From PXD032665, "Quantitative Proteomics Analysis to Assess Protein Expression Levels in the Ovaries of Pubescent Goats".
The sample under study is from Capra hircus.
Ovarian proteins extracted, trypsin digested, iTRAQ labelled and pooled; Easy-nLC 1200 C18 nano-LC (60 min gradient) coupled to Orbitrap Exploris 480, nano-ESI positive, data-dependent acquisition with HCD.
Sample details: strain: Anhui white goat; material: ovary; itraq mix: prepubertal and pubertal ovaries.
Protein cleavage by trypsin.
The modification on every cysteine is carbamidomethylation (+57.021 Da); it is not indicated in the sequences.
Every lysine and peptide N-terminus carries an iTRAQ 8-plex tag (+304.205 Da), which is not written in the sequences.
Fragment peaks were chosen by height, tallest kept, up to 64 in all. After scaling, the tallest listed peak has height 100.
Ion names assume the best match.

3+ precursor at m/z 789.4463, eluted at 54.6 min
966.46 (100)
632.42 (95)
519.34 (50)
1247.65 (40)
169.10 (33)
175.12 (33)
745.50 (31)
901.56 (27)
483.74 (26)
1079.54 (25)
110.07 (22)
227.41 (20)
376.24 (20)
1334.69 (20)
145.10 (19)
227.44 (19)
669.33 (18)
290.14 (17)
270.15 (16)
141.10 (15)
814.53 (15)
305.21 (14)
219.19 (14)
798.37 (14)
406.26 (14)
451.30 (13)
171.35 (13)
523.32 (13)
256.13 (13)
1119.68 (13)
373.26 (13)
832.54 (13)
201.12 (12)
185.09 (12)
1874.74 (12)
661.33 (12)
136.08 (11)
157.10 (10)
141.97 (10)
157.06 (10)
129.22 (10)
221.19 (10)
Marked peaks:
175.12: y(1) +R
290.14: y(2) +D
669.33: y(5) +HLE
798.37: y(6) +E
966.46: y(8) +PA
483.74: y(8)²⁺
1079.54: y(9) +L
1247.65: y(11) +PA
1334.69: y(12) +S
406.26: b(1) +T
519.34: b(2) +L
632.42: b(3) +L
745.50: b(4) +I
832.54: b(5) +S
1119.68: b(8) +SLS
814.53: b(5)-H2O
901.56: b(6)-H2O
141.10: int. PA-CO
157.10: int. SP-CO
169.10: int. PA
185.09: int. SP
201.12: int. IS
110.07: immonium H
Sequence: TLLISSLSPALPAEHLEDR
Probability correct: 99%
Other contenders: none
Elemental formula: C98[13C]7H176N27[15N]O33; Theoretical neutral mass: 2365.3160 Da; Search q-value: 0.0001; Precursor neutral mass: 2365.317 Da; Stretches of unproven order: S6-L7, P9-A10, P12-A13, H15-E17